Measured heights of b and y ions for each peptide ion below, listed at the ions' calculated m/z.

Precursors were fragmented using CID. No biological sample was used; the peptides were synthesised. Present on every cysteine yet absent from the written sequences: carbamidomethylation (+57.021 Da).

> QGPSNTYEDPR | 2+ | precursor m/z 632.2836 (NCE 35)
186.087 ... 1 = b(2)
272.172 ... 100 = y(2)
283.140 ... 1 = b(3)
370.172 ... 1 = b(4)
387.199 ... 7 = y(3)
447.701 ... 1 = y(7)(2+)
484.215 ... 1 = b(5)
491.217 ... 1 = y(8)(2+)
516.241 ... 7 = y(4)
539.744 ... 7 = y(9)(2+)
568.254 ... 12 = y(10)(2+)
585.263 ... 1 = b(6)
679.305 ... 11 = y(5)
748.326 ... 1 = b(7)
780.352 ... 12 = y(6)
877.369 ... 2 = b(8)
894.395 ... 3 = y(7)
981.427 ... 1 = y(8)
992.396 ... 84 = b(9)
1078.480 ... 2 = y(9)
1089.448 ... 1 = b(10)
1135.501 ... 1 = y(10)

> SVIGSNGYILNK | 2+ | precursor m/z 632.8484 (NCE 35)
187.108 ... 2 = b(2)
261.156 ... 12 = y(2)
300.192 ... 6 = b(3)
354.208 ... 1 = y(6)(2+)
357.213 ... 3 = b(4)
374.240 ... 20 = y(3)
411.229 ... 1 = y(7)(2+)
444.245 ... 3 = b(5)
454.745 ... 1 = y(8)(2+)
483.256 ... 1 = y(9)(2+)
487.324 ... 12 = y(4)
539.798 ... 100 = y(10)(2+)
558.288 ... 3 = b(6)
589.332 ... 3 = y(11)(2+)
615.310 ... 18 = b(7)
650.387 ... 3 = y(5)
707.409 ... 7 = y(6)
778.373 ... 4 = b(8)
821.452 ... 6 = y(7)
891.457 ... 10 = b(9)
908.484 ... 8 = y(8)
965.505 ... 29 = y(9)
1004.541 ... 10 = b(10)
1078.589 ... 9 = y(10)
1118.584 ... 3 = b(11)
1177.658 ... 1 = y(11)

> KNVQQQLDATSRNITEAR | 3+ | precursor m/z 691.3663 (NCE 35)
235.640 ... 1 = b(4)(2+)
243.145 ... 1 = b(2)
246.156 ... 15 = y(2)
295.169 ... 1 = y(5)(2+)
342.214 ... 2 = b(3)
352.190 ... 1 = y(6)(2+)
363.698 ... 1 = b(6)(2+)
375.199 ... 1 = y(3)
420.240 ... 1 = b(7)(2+)
430.241 ... 1 = y(7)(2+)
470.272 ... 1 = b(4)
473.757 ... 1 = y(8)(2+)
476.246 ... 3 = y(4)
513.272 ... 1 = b(9)(2+)
524.281 ... 2 = y(9)(2+)
559.799 ... 42 = y(10)(2+)
589.330 ... 1 = y(5)
598.331 ... 1 = b(5)
607.312 ... 1 = b(11)(2+)
617.313 ... 4 = y(11)(2+)
673.855 ... 9 = y(12)(2+)
685.363 ... 1 = b(12)(2+)
703.373 ... 2 = y(6)
726.389 ... 1 = b(6)
737.884 ... 8 = y(13)(2+)
742.384 ... 1 = b(13)(2+)
798.926 ... 2 = b(14)(2+)
801.913 ... 23 = y(14)(2+)
839.473 ... 2 = b(7)
849.450 ... 3 = b(15)(2+)
859.474 ... 1 = y(7)
865.943 ... 32 = y(15)(2+)
913.971 ... 42 = b(16)(2+)
915.477 ... 59 = y(16)(2+)
946.506 ... 1 = y(8)
949.490 ... 4 = b(17)(2+)
954.500 ... 18 = b(8)
972.498 ... 100 = y(17)(2+)
1025.537 ... 1 = b(9)
1047.554 ... 1 = y(9)
1118.591 ... 3 = y(10)
1126.585 ... 1 = b(10)
1213.617 ... 1 = b(11)
1233.618 ... 1 = y(11)
1346.702 ... 1 = y(12)
1369.718 ... 1 = b(12)

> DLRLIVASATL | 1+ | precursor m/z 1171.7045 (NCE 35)
385.219 ... 1 = b(3)
391.219 ... 1 = y(4)
498.303 ... 1 = b(4)
561.324 ... 1 = y(6)
611.388 ... 1 = b(5)
674.408 ... 1 = y(7)
710.456 ... 1 = b(6)
781.493 ... 1 = b(7)
787.492 ... 1 = y(8)
868.525 ... 1 = b(8)
939.562 ... 3 = b(9)
943.594 ... 8 = y(9)
1040.610 ... 11 = b(10)
1056.678 ... 100 = y(10)

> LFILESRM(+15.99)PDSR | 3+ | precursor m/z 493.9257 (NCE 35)
175.119 ... 1 = y(1)
189.093 ... 1 = y(3)(2+)
237.619 ... 1 = y(4)(2+)
261.160 ... 27 = b(2)
262.151 ... 15 = y(2)
311.137 ... 1 = y(5)(2+)
374.244 ... 8 = b(3)
377.178 ... 1 = y(3)
389.187 ... 1 = y(6)(2+)
430.255 ... 2 = b(7)(2+)
432.703 ... 8 = y(7)(2+)
474.231 ... 4 = y(4)
487.328 ... 1 = b(4)
497.225 ... 1 = y(8)(2+)
503.773 ... 2 = b(8)(2+)
552.299 ... 1 = b(9)(2+)
553.767 ... 26 = y(9)(2+)
610.309 ... 100 = y(10)(2+)
616.370 ... 2 = b(5)
621.266 ... 2 = y(5)
653.329 ... 1 = b(11)(2+)
683.843 ... 6 = y(11)(2+)
703.403 ... 1 = b(6)
777.367 ... 1 = y(6)
859.504 ... 1 = b(7)
993.442 ... 1 = y(8)
1006.539 ... 1 = b(8)
1106.526 ... 1 = y(9)

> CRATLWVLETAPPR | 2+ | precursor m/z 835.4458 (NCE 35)
272.172 ... 5 = y(2)
317.139 ... 12 = b(2)
369.224 ... 38 = y(3)
388.176 ... 6 = b(3)
392.222 ... 5 = y(7)(2+)
440.262 ... 20 = y(4)
444.231 ... 12 = b(7)(2+)
489.224 ... 9 = b(4)
541.309 ... 100 = y(5)
565.295 ... 8 = b(9)(2+)
591.338 ... 12 = y(10)(2+)
602.308 ... 18 = b(5)
651.337 ... 12 = b(11)(2+)
670.352 ... 32 = y(6)
677.380 ... 11 = y(12)(2+)
699.864 ... 35 = b(12)(2+)
748.390 ... 11 = b(13)(2+)
755.430 ... 14 = y(13)(2+)
783.436 ... 72 = y(7)
788.387 ... 20 = b(6)
882.504 ... 51 = y(8)
887.456 ... 36 = b(7)
1000.540 ... 20 = b(8)
1068.584 ... 62 = y(9)
1129.582 ... 84 = b(9)
1181.668 ... 25 = y(10)
1230.630 ... 20 = b(10)
1282.715 ... 30 = y(11)
1301.667 ... 90 = b(11)
1353.753 ... 56 = y(12)
1398.720 ... 11 = b(12)
1495.773 ... 7 = b(13)

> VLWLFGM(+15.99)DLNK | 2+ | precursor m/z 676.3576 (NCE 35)
213.160 ... 4 = b(2)
261.156 ... 6 = y(2)
347.165 ... 1 = y(6)(2+)
374.240 ... 3 = y(3)
399.239 ... 33 = b(3)
420.700 ... 1 = y(7)(2+)
477.242 ... 1 = y(8)(2+)
489.267 ... 8 = y(4)
512.323 ... 27 = b(4)
570.281 ... 87 = y(9)(2+)
626.823 ... 5 = y(10)(2+)
636.302 ... 8 = y(5)
659.392 ... 38 = b(5)
693.324 ... 70 = y(6)
716.413 ... 5 = b(6)
840.392 ... 100 = y(7)
863.448 ... 7 = b(7)
953.476 ... 42 = y(8)
978.475 ... 3 = b(8)
1091.559 ... 15 = b(9)
1139.555 ... 30 = y(9)
1205.602 ... 10 = b(10)
1252.639 ... 1 = y(10)